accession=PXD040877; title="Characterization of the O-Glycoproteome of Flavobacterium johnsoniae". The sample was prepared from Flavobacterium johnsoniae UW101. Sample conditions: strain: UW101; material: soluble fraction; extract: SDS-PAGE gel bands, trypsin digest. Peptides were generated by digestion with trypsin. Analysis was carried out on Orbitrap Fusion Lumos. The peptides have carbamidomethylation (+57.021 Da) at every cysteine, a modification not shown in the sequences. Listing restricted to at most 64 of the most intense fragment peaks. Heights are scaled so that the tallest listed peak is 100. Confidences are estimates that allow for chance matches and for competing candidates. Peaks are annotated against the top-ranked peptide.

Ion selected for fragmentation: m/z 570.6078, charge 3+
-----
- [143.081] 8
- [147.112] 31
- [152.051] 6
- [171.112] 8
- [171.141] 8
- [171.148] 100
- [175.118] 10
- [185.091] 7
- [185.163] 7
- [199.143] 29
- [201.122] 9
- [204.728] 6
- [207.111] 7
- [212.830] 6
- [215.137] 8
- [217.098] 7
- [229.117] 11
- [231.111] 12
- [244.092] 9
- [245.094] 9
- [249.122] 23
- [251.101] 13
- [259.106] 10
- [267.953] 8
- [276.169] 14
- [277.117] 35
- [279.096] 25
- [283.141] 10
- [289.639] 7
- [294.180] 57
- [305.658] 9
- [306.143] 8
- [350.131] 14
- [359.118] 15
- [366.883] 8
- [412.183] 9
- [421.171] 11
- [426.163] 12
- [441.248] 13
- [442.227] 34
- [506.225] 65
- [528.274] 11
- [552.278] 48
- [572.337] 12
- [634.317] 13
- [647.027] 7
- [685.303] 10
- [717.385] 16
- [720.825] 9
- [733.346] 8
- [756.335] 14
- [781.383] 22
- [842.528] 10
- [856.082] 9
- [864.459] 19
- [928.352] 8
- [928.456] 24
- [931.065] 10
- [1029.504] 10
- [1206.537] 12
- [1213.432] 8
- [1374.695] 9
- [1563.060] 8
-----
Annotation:
a2	171.148
y4	506.225
y4-CH4SO	442.227
y1	147.112
b2	199.143
y7	928.456
y6	781.383
y7-CH4SO	864.459
y6-CH4SO	717.385
AYD internal	350.131
y12 2+	756.335
y5	634.317
DYF internal	426.163
y9	1206.537
AAYD internal	421.171
y10 2+	685.303
y11 2+	720.825
AAY internal	306.143
Candidate sequences:
1) VVAAYDYFFKPM[Oxidation]DK | 99%
PTMs: oxidation on M12; Molecular formula: C82H116N16O22S; Precursor mass error: -9.1 ppm; Neutral mass: 1708.802 Da